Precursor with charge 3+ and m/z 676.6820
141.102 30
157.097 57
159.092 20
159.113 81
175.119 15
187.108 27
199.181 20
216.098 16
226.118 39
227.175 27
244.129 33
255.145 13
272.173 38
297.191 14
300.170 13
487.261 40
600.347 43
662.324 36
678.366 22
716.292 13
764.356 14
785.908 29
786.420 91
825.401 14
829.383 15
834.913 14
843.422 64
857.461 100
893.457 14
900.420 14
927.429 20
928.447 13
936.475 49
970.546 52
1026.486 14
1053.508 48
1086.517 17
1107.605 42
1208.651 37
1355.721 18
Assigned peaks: 175.119 (y1); 272.173 (y2); 487.261 (y4); 600.347 (y5); 786.420 (y6); 857.461 (y7); 970.546 (y8); 1107.605 (y9); 1208.651 (y10); 1355.721 (y11); 678.366 (y11++); 785.908 (y13++); 843.422 (y14++); 936.475 (y16++); 157.097 (b2); 244.129 (b3); 255.145 (y2-NH3); 834.913 (y14-NH3++); 226.118 (b3-H2O); 159.113 (internal VS-CO); 187.108 (internal VS); 216.098 (internal SQ); 300.170 (internal WI); 159.092 (immonium W)
Sequence: GVSVDSQFTHLAWINTPR
Estimated confidence: 99%
Next best: nothing close
Explained intensity: 75%; Bonds covered: 14 of 17; Measured neutral mass: 2027.024 Da; Peptide ends: one end was not made by the enzyme

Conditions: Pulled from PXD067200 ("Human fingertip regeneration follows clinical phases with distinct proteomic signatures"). Sampled organism(s): Homo sapiens. Human fingertip amputations were treated with a silicone finger cap with a reservoir from which wound fluid was collected at regular intervals during regeneration. Wound fluid proteomes were profiled by gel-based LC-MS/MS to characterize four clinically defined regeneration phases (coagulation, hypergranulation, proliferation, epithelialization). Each wound fluid sample was separated on a gel and cut into several regions that were measured separately. Sample details: material: wound fluid; clinical group: fingertip amputation wound; treatment: silicone finger cap. Proteolysis was carried out with trypsin. Spectra from Q Exactive HF.